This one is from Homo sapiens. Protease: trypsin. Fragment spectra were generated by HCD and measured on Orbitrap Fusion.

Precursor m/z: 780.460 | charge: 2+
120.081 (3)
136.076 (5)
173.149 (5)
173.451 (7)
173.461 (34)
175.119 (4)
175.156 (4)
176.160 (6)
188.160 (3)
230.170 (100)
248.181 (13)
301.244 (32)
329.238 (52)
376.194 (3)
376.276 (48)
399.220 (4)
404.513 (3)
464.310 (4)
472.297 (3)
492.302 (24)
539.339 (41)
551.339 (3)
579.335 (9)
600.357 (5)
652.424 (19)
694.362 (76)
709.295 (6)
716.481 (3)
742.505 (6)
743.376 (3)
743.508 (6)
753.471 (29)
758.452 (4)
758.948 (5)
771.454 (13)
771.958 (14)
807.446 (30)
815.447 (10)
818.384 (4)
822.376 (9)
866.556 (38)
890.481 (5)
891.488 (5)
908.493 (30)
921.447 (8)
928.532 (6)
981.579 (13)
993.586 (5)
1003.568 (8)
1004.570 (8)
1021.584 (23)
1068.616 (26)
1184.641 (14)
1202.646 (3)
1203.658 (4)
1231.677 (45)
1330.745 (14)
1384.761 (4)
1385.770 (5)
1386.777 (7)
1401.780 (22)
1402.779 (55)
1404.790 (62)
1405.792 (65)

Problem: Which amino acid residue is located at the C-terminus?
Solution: K, that is, lysine.

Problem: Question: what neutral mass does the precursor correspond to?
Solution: Evaluating 2 × (m/z − 1.00728) gives 1558.905 Da.

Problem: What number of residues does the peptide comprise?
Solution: Its length is 9 residues.

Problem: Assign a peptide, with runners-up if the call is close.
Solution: [TMT6plex]-VYSDITLYK[TMT6plex], very strong

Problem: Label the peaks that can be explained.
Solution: 230.170 intact tag, 694.362 b4, 329.238 b1, 376.276 y1, 1231.677 y8, 539.339 y2, 866.556 y5, 301.244 a1, 908.493 b6, 807.446 b5, 753.471 y4, 1068.616 y7, 492.302 b2, 1021.584 b7, 652.424 y3, 1184.641 b8, 771.958 prec-H2O^2 iso1, 771.454 prec-H2O^2, 981.579 y6, 579.335 b3, 1004.570 b7-H2O iso1, 1003.568 b7-H2O, 993.586 a7, 136.076 Y immonium, 891.488 b6-H2O iso1, 890.481 b6-H2O, 464.310 a2, 551.339 a3